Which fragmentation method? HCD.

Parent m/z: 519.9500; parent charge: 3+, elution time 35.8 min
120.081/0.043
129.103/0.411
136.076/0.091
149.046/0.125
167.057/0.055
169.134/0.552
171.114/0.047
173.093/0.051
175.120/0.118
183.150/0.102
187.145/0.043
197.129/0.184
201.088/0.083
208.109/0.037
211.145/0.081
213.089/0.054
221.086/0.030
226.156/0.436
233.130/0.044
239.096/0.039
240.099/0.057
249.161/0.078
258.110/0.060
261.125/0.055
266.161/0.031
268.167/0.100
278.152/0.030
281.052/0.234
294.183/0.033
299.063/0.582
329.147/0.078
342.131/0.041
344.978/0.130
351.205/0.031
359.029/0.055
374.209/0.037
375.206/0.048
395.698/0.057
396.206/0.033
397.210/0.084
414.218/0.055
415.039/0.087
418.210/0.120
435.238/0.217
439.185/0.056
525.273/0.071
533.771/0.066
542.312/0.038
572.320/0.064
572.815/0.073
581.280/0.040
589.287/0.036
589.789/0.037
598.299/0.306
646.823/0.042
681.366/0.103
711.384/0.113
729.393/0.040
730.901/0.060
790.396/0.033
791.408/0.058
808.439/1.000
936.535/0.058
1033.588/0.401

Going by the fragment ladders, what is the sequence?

With a charge of 3+, the precursor at m/z 519.9500 amounts to 1556.828 Da as a neutral molecule.

The y-ion series, read from the C-terminus, with a start of 19.018 (water plus a proton):
y1 175.120: +156.102 = R
y3 435.238: +260.118 = possibly L/I + M(+15.99), or P + Y
y4 598.299: +163.061 = Y
y5 711.384: +113.085 = L/I
y6 808.439: +97.055 = P
y7 936.535: +128.096 = K
y8 1033.588: +97.053 = P
Whole peptide (MH+) minus the last y ion: 524.25 = a gap that this step does not resolve

Reading the b ions from the N-terminus, with a proton (1.007) as the start:
b2 197.129: +196.122 = possibly P + V
b3 268.167: +71.038 = A
b4 397.210: +129.043 = E
b5 525.273: +128.063 = Q

Partial sequence: (196.122 Da)AEQPKPLY(260.118 Da)R. L is written for L/I.

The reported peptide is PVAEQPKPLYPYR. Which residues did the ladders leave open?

- PV: calculated 196.121, observed 196.122
- PY: calculated 260.116, observed 260.118
Total: 1556.835 Da calculated, 1556.828 Da from the precursor.

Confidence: good
Peaks accounted for:
136.076: imm. Y
169.134: a(2)
171.114: internal VA
173.093: internal AE-CO
175.120: y(1)
183.150: internal PL-CO
197.129: b(2)
201.088: internal AE
211.145: internal PL
226.156: internal PK
233.130: internal YP-CO
240.099: internal EQ-H2O
258.110: internal EQ
261.125: internal YP
268.167: b(3)
329.147: internal AEQ
374.209: internal PLY
396.206: y(6)-NH3²⁺
397.210: b(4)
418.210: y(3)-NH3
435.238: y(3)
525.273: b(5)
572.815: y(9)-NH3²⁺
581.280: y(4)-NH3
598.299: y(4)
681.366: y(11)²⁺
711.384: y(5)
730.901: y(12)²⁺
791.408: y(6)-NH3
808.439: y(6)
936.535: y(7)
1033.588: y(8)